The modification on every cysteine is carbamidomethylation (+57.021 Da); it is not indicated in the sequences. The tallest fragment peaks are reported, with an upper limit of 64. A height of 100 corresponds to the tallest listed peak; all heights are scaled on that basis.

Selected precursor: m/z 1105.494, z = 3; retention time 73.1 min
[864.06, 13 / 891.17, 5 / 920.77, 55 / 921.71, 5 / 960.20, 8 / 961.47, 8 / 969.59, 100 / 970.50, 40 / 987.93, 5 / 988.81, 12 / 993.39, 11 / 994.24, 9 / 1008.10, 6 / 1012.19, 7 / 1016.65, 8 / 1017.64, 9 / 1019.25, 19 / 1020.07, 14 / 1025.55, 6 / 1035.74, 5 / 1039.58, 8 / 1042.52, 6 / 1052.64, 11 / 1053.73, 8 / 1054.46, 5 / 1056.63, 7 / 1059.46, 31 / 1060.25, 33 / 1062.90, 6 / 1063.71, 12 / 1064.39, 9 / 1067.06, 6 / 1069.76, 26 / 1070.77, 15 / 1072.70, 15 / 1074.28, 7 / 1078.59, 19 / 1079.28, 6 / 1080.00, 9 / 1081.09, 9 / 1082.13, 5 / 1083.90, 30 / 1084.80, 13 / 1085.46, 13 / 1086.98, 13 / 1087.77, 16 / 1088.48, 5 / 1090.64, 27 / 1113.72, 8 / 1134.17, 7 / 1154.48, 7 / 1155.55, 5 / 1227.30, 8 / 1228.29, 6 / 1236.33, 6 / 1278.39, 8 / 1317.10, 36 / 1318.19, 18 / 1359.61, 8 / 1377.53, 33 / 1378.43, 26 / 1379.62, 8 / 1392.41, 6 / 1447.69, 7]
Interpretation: GDADTKDESEETVPNPFSQLTDQELEEYK
Confidence: 0.90
PTMs: none
Formula: C140H212N34O59
Backbone bonds with an ion: 7 of 28
Precursor neutral mass: 3313.460 Da
Peaks accounted for:
[864.06, 13 y14^2 / 891.17, 5 unknown / 920.77, 55 y15^2 / 921.71, 5 unknown / 960.20, 8 unknown / 961.47, 8 unknown / 969.59, 100 y16^2 / 970.50, 40 unknown / 987.93, 5 unknown / 988.81, 12 unknown / 993.39, 11 unknown / 994.24, 9 unknown / 1008.10, 6 unknown / 1012.19, 7 unknown / 1016.65, 8 unknown / 1017.64, 9 unknown / 1019.25, 19 y17^2 / 1020.07, 14 unknown / 1025.55, 6 unknown / 1035.74, 5 unknown / 1039.58, 8 unknown / 1042.52, 6 unknown / 1052.64, 11 unknown / 1053.73, 8 unknown / 1054.46, 5 unknown / 1056.63, 7 unknown / 1059.46, 31 unknown / 1060.25, 33 unknown / 1062.90, 6 unknown / 1063.71, 12 unknown / 1064.39, 9 unknown / 1067.06, 6 unknown / 1069.76, 26 y18^2 / 1070.77, 15 unknown / 1072.70, 15 unknown / 1074.28, 7 unknown / 1078.59, 19 unknown / 1079.28, 6 unknown / 1080.00, 9 unknown / 1081.09, 9 unknown / 1082.13, 5 unknown / 1083.90, 30 unknown / 1084.80, 13 unknown / 1085.46, 13 unknown / 1086.98, 13 unknown / 1087.77, 16 unknown / 1088.48, 5 unknown / 1090.64, 27 unknown / 1113.72, 8 unknown / 1134.17, 7 y19^2 / 1154.48, 7 y9 / 1155.55, 5 y9 13C / 1227.30, 8 unknown / 1228.29, 6 unknown / 1236.33, 6 unknown / 1278.39, 8 b12 / 1317.10, 36 unknown / 1318.19, 18 unknown / 1359.61, 8 b13-H2O / 1377.53, 33 b13 / 1378.43, 26 b13 13C / 1379.62, 8 unknown / 1392.41, 6 unknown / 1447.69, 7 unknown]

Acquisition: enzyme=trypsin. MS2 fragmentation method: CID. Expect fragment mass errors of up to 0.5 m/z.